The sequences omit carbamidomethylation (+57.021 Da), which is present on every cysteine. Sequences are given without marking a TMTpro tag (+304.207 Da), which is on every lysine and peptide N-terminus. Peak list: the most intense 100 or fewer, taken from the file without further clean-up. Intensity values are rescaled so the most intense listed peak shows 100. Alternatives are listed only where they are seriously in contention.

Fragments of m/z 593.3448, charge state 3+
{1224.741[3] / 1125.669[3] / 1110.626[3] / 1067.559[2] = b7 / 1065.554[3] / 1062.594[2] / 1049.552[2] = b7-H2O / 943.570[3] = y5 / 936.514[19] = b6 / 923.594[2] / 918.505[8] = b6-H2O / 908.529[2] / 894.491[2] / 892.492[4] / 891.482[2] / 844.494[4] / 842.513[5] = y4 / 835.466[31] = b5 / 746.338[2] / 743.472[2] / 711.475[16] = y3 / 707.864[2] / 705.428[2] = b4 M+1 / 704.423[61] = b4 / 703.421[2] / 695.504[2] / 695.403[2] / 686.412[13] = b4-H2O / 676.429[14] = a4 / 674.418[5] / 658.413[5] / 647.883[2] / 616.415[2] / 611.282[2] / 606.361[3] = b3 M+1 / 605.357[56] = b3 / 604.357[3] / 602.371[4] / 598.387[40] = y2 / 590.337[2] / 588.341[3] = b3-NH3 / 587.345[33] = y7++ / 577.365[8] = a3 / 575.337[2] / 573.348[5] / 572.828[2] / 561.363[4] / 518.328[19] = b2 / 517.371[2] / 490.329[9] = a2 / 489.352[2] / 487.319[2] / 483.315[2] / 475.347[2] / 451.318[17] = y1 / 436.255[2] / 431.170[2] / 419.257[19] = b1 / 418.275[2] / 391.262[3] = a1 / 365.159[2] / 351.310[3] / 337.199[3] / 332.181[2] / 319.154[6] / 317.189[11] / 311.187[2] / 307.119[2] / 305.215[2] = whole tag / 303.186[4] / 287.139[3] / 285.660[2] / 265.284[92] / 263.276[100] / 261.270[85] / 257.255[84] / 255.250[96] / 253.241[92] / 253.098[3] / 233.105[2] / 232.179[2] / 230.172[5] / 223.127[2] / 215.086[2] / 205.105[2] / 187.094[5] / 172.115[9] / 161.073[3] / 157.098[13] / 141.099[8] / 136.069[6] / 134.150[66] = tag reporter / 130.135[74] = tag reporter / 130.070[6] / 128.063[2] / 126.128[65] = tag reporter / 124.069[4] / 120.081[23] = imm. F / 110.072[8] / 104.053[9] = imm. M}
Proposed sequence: NVSVMTMIFK - 99%
PTMs: only the fixed ones; Calculated mass: 1777.0127 Da; Explained intensity: 45%; Bonds covered: 9 of 9; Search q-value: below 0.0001; Observed mass: 1777.013 Da; Residues the ladder does not order: none

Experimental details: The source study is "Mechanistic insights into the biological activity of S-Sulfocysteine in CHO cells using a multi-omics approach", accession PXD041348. Source organism: Cricetulus griseus. Recorded for this sample: run type: fraction series; strain: CHO-K1 GS; material: cells; extract: tryptic peptides, high pH reversed-phase fraction; fraction: fraction 4. The protease here was trypsin. The instrument was timsTOF Pro.